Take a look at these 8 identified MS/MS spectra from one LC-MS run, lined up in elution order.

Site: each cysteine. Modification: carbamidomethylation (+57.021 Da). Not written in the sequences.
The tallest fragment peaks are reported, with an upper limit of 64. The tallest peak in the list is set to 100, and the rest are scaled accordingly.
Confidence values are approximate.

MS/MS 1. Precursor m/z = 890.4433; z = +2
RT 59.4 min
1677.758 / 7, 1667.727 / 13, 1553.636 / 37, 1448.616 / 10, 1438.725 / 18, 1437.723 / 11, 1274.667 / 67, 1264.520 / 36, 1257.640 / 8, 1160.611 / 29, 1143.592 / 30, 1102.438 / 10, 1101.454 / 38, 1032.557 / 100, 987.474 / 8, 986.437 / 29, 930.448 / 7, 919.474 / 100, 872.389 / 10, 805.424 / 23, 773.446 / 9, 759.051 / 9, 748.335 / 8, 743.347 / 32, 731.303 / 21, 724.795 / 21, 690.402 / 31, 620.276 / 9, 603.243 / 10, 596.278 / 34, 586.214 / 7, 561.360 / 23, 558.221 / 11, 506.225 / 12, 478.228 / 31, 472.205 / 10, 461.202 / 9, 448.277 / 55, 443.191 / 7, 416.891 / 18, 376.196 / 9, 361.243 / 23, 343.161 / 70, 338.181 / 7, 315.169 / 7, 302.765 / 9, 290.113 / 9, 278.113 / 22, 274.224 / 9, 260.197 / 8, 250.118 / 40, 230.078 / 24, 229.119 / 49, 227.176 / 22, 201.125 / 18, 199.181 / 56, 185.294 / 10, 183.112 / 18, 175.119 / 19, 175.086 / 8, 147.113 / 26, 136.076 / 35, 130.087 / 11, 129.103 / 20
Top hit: LDNYNQLNDELSTIK
How sure: confident
Chemical formula: C76H122N20O29; Precursor neutral mass: 1778.872 Da
What each peak is:
1677.758 / 7 unknown, 1667.727 / 13 unknown, 1553.636 / 37 unknown, 1448.616 / 10 unknown, 1438.725 / 18 y12 13C, 1437.723 / 11 y12, 1274.667 / 67 y11, 1264.520 / 36 unknown, 1257.640 / 8 y11-NH3, 1160.611 / 29 y10, 1143.592 / 30 y10-NH3, 1102.438 / 10 unknown, 1101.454 / 38 unknown, 1032.557 / 100 y9, 987.474 / 8 unknown, 986.437 / 29 unknown, 930.448 / 7 unknown, 919.474 / 100 y8, 872.389 / 10 unknown, 805.424 / 23 y7, 773.446 / 9 unknown, 759.051 / 9 unknown, 748.335 / 8 unknown, 743.347 / 32 unknown, 731.303 / 21 b6-NH3, 724.795 / 21 unknown, 690.402 / 31 y6, 620.276 / 9 unknown, 603.243 / 10 b5-NH3, 596.278 / 34 unknown, 586.214 / 7 unknown, 561.360 / 23 y5, 558.221 / 11 unknown, 506.225 / 12 b4, 478.228 / 31 a4, 472.205 / 10 int LNDE, 461.202 / 9 unknown, 448.277 / 55 y4, 443.191 / 7 unknown, 416.891 / 18 unknown, 376.196 / 9 unknown, 361.243 / 23 y3, 343.161 / 70 b3, 338.181 / 7 unknown, 315.169 / 7 a3, 302.765 / 9 unknown, 290.113 / 9 unknown, 278.113 / 22 int NY, 274.224 / 9 unknown, 260.197 / 8 y2, 250.118 / 40 int NY-CO, 230.078 / 24 int DN, 229.119 / 49 b2, 227.176 / 22 unknown, 201.125 / 18 a2, 199.181 / 56 unknown, 185.294 / 10 unknown, 183.112 / 18 unknown, 175.119 / 19 unknown, 175.086 / 8 unknown, 147.113 / 26 y1, 136.076 / 35 imm. Y, 130.087 / 11 y1-NH3, 129.103 / 20 y1-H2O

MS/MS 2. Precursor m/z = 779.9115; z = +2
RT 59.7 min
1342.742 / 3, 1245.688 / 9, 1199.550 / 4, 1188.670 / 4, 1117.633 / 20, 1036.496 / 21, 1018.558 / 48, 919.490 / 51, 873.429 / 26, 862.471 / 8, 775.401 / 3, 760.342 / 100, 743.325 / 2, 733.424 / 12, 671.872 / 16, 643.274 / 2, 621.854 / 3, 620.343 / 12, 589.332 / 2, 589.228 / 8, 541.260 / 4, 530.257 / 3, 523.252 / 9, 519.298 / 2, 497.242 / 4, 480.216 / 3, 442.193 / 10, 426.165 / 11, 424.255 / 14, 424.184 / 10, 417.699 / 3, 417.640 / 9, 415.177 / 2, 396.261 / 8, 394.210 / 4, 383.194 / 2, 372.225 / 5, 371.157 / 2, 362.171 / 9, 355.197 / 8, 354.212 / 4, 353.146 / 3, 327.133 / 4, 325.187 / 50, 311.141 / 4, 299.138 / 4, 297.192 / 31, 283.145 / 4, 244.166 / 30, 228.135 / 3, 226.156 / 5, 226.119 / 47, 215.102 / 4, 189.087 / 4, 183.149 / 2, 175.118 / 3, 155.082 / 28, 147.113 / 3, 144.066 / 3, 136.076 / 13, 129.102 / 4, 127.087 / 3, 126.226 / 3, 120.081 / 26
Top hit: DTPGAVVGEITFQPK
How sure: confident
Chemical formula: C70H111N17O23; Precursor neutral mass: 1557.808 Da
What each peak is:
1342.742 / 3 y13, 1245.688 / 9 y12, 1199.550 / 4 unknown, 1188.670 / 4 y11, 1117.633 / 20 y10, 1036.496 / 21 unknown, 1018.558 / 48 y9, 919.490 / 51 y8, 873.429 / 26 unknown, 862.471 / 8 y7, 775.401 / 3 unknown, 760.342 / 100 unknown, 743.325 / 2 unknown, 733.424 / 12 y6, 671.872 / 16 y13^2, 643.274 / 2 unknown, 621.854 / 3 unknown, 620.343 / 12 y5, 589.332 / 2 unknown, 589.228 / 8 unknown, 541.260 / 4 b6, 530.257 / 3 unknown, 523.252 / 9 b6-H2O, 519.298 / 2 y4, 497.242 / 4 unknown, 480.216 / 3 unknown, 442.193 / 10 b5, 426.165 / 11 unknown, 424.255 / 14 int PGAVV, 424.184 / 10 b5-H2O, 417.699 / 3 unknown, 417.640 / 9 unknown, 415.177 / 2 unknown, 396.261 / 8 unknown, 394.210 / 4 unknown, 383.194 / 2 unknown, 372.225 / 5 y3, 371.157 / 2 b4, 362.171 / 9 unknown, 355.197 / 8 y3-NH3, 354.212 / 4 y3-H2O, 353.146 / 3 b4-H2O, 327.133 / 4 unknown, 325.187 / 50 int PGAV, 311.141 / 4 unknown, 299.138 / 4 unknown, 297.192 / 31 unknown, 283.145 / 4 unknown, 244.166 / 30 y2, 228.135 / 3 int GAV, 226.156 / 5 y2-H2O, 226.119 / 47 int PGA, 215.102 / 4 unknown, 189.087 / 4 a2, 183.149 / 2 unknown, 175.118 / 3 unknown, 155.082 / 28 unknown, 147.113 / 3 y1, 144.066 / 3 unknown, 136.076 / 13 unknown, 129.102 / 4 y1-H2O, 127.087 / 3 unknown, 126.226 / 3 unknown, 120.081 / 26 imm. F
Likely co-fragmented peptide: VDFYYLPGSSPCR (2+), giving y1 175.12, b2 215.10, b3 362.17, y7 760.34, y8 873.43, y9 1036.50, y10 1199.55

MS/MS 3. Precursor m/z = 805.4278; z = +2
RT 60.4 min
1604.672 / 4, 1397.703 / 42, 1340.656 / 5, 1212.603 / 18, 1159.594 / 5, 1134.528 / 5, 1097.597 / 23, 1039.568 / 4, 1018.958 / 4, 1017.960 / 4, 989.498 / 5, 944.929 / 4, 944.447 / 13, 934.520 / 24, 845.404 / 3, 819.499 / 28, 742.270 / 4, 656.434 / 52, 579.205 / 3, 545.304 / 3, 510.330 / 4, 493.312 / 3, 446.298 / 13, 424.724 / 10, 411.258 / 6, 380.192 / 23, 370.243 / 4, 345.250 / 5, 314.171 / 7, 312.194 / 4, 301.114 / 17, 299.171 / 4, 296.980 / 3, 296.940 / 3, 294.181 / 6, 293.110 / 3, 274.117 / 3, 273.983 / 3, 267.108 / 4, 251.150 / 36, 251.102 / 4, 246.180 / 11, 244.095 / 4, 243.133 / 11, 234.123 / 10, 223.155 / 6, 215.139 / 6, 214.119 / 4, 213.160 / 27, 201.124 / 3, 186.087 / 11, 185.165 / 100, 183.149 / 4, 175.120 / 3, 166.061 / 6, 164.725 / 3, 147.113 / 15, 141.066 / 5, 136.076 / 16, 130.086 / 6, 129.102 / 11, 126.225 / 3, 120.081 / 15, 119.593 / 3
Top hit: LVGGADYDYPLTVVK
How sure: confident
Chemical formula: C75H116N16O23; Precursor neutral mass: 1608.841 Da
What each peak is:
1604.672 / 4 unknown, 1397.703 / 42 y13, 1340.656 / 5 y12, 1212.603 / 18 y10, 1159.594 / 5 unknown, 1134.528 / 5 unknown, 1097.597 / 23 y9, 1039.568 / 4 unknown, 1018.958 / 4 unknown, 1017.960 / 4 unknown, 989.498 / 5 unknown, 944.929 / 4 unknown, 944.447 / 13 unknown, 934.520 / 24 y8, 845.404 / 3 unknown, 819.499 / 28 y7, 742.270 / 4 unknown, 656.434 / 52 y6, 579.205 / 3 unknown, 545.304 / 3 unknown, 510.330 / 4 int PLTVV, 493.312 / 3 unknown, 446.298 / 13 y4, 424.724 / 10 unknown, 411.258 / 6 int PLTV, 380.192 / 23 unknown, 370.243 / 4 unknown, 345.250 / 5 y3, 314.171 / 7 unknown, 312.194 / 4 int PLT, 301.114 / 17 int GGAD, 299.171 / 4 unknown, 296.980 / 3 unknown, 296.940 / 3 unknown, 294.181 / 6 int PLT-H2O, 293.110 / 3 unknown, 274.117 / 3 unknown, 273.983 / 3 unknown, 267.108 / 4 unknown, 251.150 / 36 unknown, 251.102 / 4 unknown, 246.180 / 11 y2, 244.095 / 4 unknown, 243.133 / 11 unknown, 234.123 / 10 unknown, 223.155 / 6 unknown, 215.139 / 6 int LT, 214.119 / 4 int VGG, 213.160 / 27 b2, 201.124 / 3 int TV, 186.087 / 11 int GGA, 185.165 / 100 a2, 183.149 / 4 unknown, 175.120 / 3 unknown, 166.061 / 6 unknown, 164.725 / 3 unknown, 147.113 / 15 y1, 141.066 / 5 unknown, 136.076 / 16 imm. Y, 130.086 / 6 y1-NH3, 129.102 / 11 y1-H2O, 126.225 / 3 unknown, 120.081 / 15 unknown, 119.593 / 3 unknown

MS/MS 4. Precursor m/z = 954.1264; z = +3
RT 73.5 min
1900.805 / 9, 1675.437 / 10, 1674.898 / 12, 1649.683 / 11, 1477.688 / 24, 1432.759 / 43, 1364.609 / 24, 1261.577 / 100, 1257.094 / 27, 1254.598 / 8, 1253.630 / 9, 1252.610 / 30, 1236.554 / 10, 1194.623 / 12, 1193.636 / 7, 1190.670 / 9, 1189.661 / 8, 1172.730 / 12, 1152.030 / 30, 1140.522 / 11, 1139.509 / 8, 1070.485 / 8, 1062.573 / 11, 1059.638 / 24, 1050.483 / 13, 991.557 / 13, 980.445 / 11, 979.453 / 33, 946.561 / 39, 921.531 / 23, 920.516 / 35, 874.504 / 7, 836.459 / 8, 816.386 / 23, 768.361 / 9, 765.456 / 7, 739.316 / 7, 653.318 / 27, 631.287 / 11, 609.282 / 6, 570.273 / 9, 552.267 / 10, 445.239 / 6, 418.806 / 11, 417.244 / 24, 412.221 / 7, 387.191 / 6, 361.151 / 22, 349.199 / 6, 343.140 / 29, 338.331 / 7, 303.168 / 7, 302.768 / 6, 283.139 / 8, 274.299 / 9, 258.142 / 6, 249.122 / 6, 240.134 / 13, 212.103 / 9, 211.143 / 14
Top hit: ALYPLFGVVNHDCIPNAYYTFEEK
How sure: probable
Chemical formula: C134H190N30O38S; Precursor neutral mass: 2859.357 Da
What each peak is:
1900.805 / 9 y15, 1675.437 / 10 unknown, 1674.898 / 12 unknown, 1649.683 / 11 y13, 1477.688 / 24 unknown, 1432.759 / 43 unknown, 1364.609 / 24 unknown, 1261.577 / 100 y10, 1257.094 / 27 y21^2, 1254.598 / 8 unknown, 1253.630 / 9 unknown, 1252.610 / 30 unknown, 1236.554 / 10 unknown, 1194.623 / 12 b11-NH3, 1193.636 / 7 b11-H2O, 1190.670 / 9 unknown, 1189.661 / 8 unknown, 1172.730 / 12 unknown, 1152.030 / 30 y19^2, 1140.522 / 11 unknown, 1139.509 / 8 unknown, 1070.485 / 8 unknown, 1062.573 / 11 unknown, 1059.638 / 24 unknown, 1050.483 / 13 y8, 991.557 / 13 unknown, 980.445 / 11 unknown, 979.453 / 33 y7, 946.561 / 39 unknown, 921.531 / 23 unknown, 920.516 / 35 unknown, 874.504 / 7 unknown, 836.459 / 8 unknown, 816.386 / 23 y6, 768.361 / 9 unknown, 765.456 / 7 unknown, 739.316 / 7 unknown, 653.318 / 27 y5, 631.287 / 11 y10^2, 609.282 / 6 unknown, 570.273 / 9 unknown, 552.267 / 10 y4, 445.239 / 6 b4, 418.806 / 11 unknown, 417.244 / 24 unknown, 412.221 / 7 unknown, 387.191 / 6 y3-H2O, 361.151 / 22 unknown, 349.199 / 6 unknown, 343.140 / 29 unknown, 338.331 / 7 unknown, 303.168 / 7 unknown, 302.768 / 6 unknown, 283.139 / 8 int PNA, 274.299 / 9 unknown, 258.142 / 6 y2-H2O, 249.122 / 6 unknown, 240.134 / 13 unknown, 212.103 / 9 unknown, 211.143 / 14 unknown

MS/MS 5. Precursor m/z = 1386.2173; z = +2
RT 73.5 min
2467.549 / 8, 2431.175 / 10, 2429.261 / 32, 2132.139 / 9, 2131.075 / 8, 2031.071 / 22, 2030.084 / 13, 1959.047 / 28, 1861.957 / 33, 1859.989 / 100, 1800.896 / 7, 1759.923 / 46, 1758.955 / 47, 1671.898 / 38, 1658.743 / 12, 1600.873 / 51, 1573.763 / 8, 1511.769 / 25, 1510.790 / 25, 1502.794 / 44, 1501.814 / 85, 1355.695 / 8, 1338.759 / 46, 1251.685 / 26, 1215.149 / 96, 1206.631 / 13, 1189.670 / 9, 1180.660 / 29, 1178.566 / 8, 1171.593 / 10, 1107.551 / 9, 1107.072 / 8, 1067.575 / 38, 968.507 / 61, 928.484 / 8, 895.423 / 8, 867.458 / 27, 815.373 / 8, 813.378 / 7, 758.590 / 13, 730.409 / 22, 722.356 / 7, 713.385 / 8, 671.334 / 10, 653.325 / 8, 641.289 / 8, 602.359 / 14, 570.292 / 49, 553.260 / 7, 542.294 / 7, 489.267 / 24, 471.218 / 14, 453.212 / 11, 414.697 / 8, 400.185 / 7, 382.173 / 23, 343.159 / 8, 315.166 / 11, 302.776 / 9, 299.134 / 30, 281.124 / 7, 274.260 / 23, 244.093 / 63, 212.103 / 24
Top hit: DAGVPNSTAVTSAVYSALVTHQIAEAAK
How sure: confident
Chemical formula: C120H195N33O42; Precursor neutral mass: 2770.420 Da
What each peak is:
2467.549 / 8 unknown, 2431.175 / 10 unknown, 2429.261 / 32 y24, 2132.139 / 9 unknown, 2131.075 / 8 unknown, 2031.071 / 22 y20 13C, 2030.084 / 13 y20, 1959.047 / 28 y19, 1861.957 / 33 unknown, 1859.989 / 100 y18, 1800.896 / 7 unknown, 1759.923 / 46 unknown, 1758.955 / 47 y17, 1671.898 / 38 y16, 1658.743 / 12 unknown, 1600.873 / 51 y15, 1573.763 / 8 b17-H2O, 1511.769 / 25 unknown, 1510.790 / 25 unknown, 1502.794 / 44 unknown, 1501.814 / 85 y14, 1355.695 / 8 unknown, 1338.759 / 46 y13, 1251.685 / 26 y12, 1215.149 / 96 y24^2, 1206.631 / 13 y24-NH3^2, 1189.670 / 9 unknown, 1180.660 / 29 y11, 1178.566 / 8 unknown, 1171.593 / 10 unknown, 1107.551 / 9 unknown, 1107.072 / 8 unknown, 1067.575 / 38 y10, 968.507 / 61 y9, 928.484 / 8 unknown, 895.423 / 8 b10-NH3, 867.458 / 27 y8, 815.373 / 8 unknown, 813.378 / 7 b9, 758.590 / 13 unknown, 730.409 / 22 y7, 722.356 / 7 unknown, 713.385 / 8 y7-NH3, 671.334 / 10 unknown, 653.325 / 8 unknown, 641.289 / 8 b7, 602.359 / 14 y6, 570.292 / 49 int PNSTAV, 553.260 / 7 unknown, 542.294 / 7 unknown, 489.267 / 24 y5, 471.218 / 14 int PNSTA, 453.212 / 11 unknown, 414.697 / 8 unknown, 400.185 / 7 int PNST, 382.173 / 23 unknown, 343.159 / 8 b4, 315.166 / 11 a4, 302.776 / 9 unknown, 299.134 / 30 int PNS, 281.124 / 7 int PNS-H2O, 274.260 / 23 unknown, 244.093 / 63 b3, 212.103 / 24 int PN

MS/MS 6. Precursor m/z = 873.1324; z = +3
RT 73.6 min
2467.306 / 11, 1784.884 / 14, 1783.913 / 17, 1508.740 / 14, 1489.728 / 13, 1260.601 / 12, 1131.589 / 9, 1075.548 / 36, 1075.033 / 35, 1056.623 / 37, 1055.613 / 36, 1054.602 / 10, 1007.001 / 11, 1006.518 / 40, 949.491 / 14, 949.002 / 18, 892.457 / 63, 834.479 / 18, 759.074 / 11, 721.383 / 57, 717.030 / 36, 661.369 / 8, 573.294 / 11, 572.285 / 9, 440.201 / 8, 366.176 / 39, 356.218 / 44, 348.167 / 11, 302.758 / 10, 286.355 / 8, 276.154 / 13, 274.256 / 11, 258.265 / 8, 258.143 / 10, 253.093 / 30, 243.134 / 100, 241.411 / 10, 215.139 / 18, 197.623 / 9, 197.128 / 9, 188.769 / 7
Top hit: IEIIHDIPVVDIDQLVRDEEEK
How sure: probable
Chemical formula: C115H189N29O40; Precursor neutral mass: 2616.375 Da
What each peak is:
2467.306 / 11 unknown, 1784.884 / 14 unknown, 1783.913 / 17 y15, 1508.740 / 14 unknown, 1489.728 / 13 unknown, 1260.601 / 12 y10, 1131.589 / 9 y19^2, 1075.548 / 36 unknown, 1075.033 / 35 y18^2, 1056.623 / 37 unknown, 1055.613 / 36 unknown, 1054.602 / 10 unknown, 1007.001 / 11 unknown, 1006.518 / 40 y17^2, 949.491 / 14 unknown, 949.002 / 18 y16^2, 892.457 / 63 y15^2, 834.479 / 18 b7, 759.074 / 11 unknown, 721.383 / 57 b6, 717.030 / 36 unknown, 661.369 / 8 unknown, 573.294 / 11 y9^2, 572.285 / 9 unknown, 440.201 / 8 unknown, 366.176 / 39 int IHD, 356.218 / 44 b3, 348.167 / 11 unknown, 302.758 / 10 unknown, 286.355 / 8 unknown, 276.154 / 13 y2, 274.256 / 11 unknown, 258.265 / 8 unknown, 258.143 / 10 y2-H2O, 253.093 / 30 int HD, 243.134 / 100 b2, 241.411 / 10 unknown, 215.139 / 18 a2, 197.623 / 9 unknown, 197.128 / 9 int PV, 188.769 / 7 unknown

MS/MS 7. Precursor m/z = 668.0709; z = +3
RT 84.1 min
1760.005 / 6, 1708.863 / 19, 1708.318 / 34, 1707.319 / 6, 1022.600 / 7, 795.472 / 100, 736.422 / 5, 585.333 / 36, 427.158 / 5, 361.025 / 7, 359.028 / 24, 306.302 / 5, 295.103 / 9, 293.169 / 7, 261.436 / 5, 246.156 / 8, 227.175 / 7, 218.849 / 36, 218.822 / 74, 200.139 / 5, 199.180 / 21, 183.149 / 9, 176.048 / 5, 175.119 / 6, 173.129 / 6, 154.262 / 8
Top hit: ILEPTLSILNLPLPIEAR
How sure: probable
Chemical formula: C93H160N22O26; Precursor neutral mass: 2001.191 Da
What each peak is:
1760.005 / 6 unknown, 1708.863 / 19 unknown, 1708.318 / 34 unknown, 1707.319 / 6 unknown, 1022.600 / 7 y9, 795.472 / 100 y7, 736.422 / 5 b7-H2O, 585.333 / 36 y5, 427.158 / 5 unknown, 361.025 / 7 unknown, 359.028 / 24 unknown, 306.302 / 5 unknown, 295.103 / 9 unknown, 293.169 / 7 y5^2, 261.436 / 5 unknown, 246.156 / 8 y2, 227.175 / 7 b2, 218.849 / 36 unknown, 218.822 / 74 unknown, 200.139 / 5 unknown, 199.180 / 21 a2, 183.149 / 9 unknown, 176.048 / 5 unknown, 175.119 / 6 y1, 173.129 / 6 unknown, 154.262 / 8 unknown

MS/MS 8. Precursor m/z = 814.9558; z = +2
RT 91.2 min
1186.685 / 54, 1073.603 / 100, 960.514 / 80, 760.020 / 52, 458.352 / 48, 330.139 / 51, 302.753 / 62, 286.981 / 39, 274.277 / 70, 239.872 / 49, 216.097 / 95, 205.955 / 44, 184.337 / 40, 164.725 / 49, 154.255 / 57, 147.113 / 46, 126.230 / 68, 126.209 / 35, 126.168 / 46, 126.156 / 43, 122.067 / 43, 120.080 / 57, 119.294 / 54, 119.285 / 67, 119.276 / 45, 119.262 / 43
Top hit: SQNLLIQALCDILK
How sure: probable
Chemical formula: C71H125N19O22S; Precursor neutral mass: 1627.897 Da
What each peak is:
1186.685 / 54 y10, 1073.603 / 100 y9, 960.514 / 80 y8, 760.020 / 52 unknown, 458.352 / 48 unknown, 330.139 / 51 b3, 302.753 / 62 unknown, 286.981 / 39 unknown, 274.277 / 70 unknown, 239.872 / 49 unknown, 216.097 / 95 b2, 205.955 / 44 unknown, 184.337 / 40 unknown, 164.725 / 49 unknown, 154.255 / 57 unknown, 147.113 / 46 y1, 126.230 / 68 unknown, 126.209 / 35 unknown, 126.168 / 46 unknown, 126.156 / 43 unknown, 122.067 / 43 unknown, 120.080 / 57 unknown, 119.294 / 54 unknown, 119.285 / 67 unknown, 119.276 / 45 unknown, 119.262 / 43 unknown

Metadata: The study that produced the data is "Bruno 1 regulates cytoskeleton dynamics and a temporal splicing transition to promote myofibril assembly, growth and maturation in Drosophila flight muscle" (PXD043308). Sample origin: Drosophila melanogaster. The study examines how the CELF family RNA-binding protein Bruno 1 (Bru1) controls myofibril assembly, growth and maturation and a developmental splicing transition in Drosophila indirect flight muscle. Whole-proteome label-free mass spectrometry compared control (w1118) and bru1 mutant (bru1M2) flight muscle at 72 h after puparium formation and in 1-day adults, with 4 biological replicates per genotype, alongside mRNA-Seq. Recorded for this sample: material: flight muscle. Protease for the digest: trypsin. Precursors were fragmented using HCD; instrument: Q Exactive HF.